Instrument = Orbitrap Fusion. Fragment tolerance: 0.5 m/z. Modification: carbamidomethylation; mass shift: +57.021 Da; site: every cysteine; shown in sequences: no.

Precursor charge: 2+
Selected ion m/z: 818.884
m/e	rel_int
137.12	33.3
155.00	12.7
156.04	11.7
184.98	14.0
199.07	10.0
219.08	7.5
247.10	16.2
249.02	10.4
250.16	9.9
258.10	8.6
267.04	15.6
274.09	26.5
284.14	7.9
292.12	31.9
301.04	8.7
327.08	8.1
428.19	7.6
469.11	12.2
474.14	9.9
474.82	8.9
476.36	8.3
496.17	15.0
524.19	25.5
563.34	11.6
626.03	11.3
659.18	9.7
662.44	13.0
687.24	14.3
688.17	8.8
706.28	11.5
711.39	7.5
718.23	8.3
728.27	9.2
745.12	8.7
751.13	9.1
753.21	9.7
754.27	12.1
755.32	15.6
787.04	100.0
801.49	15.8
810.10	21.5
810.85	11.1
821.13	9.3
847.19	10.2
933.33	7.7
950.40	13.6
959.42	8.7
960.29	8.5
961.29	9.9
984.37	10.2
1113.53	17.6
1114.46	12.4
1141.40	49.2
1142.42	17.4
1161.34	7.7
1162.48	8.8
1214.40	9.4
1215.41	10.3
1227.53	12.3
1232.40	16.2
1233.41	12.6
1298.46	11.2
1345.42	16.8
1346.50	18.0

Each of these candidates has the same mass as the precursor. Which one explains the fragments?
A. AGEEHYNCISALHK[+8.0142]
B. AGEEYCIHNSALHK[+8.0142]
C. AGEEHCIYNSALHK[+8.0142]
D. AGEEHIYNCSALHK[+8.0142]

A.

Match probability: 99%
Peak annotations: 137.12 = y1-H2O, 155.00 = y1, 258.10 = b3, 274.09 = y2-H2O, 292.12 = y2, 476.36 = y4, 496.17 = a5, 524.19 = b5, 563.34 = y5, 626.03 = y10++, 659.18 = a6, 687.24 = b6, 810.10 = precursor-H2O++, 950.40 = y8, 961.29 = b8, 1113.53 = y9, 1114.46 = y9 iso1, 1161.34 = b10, 1214.40 = b11-H2O, 1215.41 = b11-NH3, 1232.40 = b11, 1233.41 = b11 iso1, 1345.42 = b12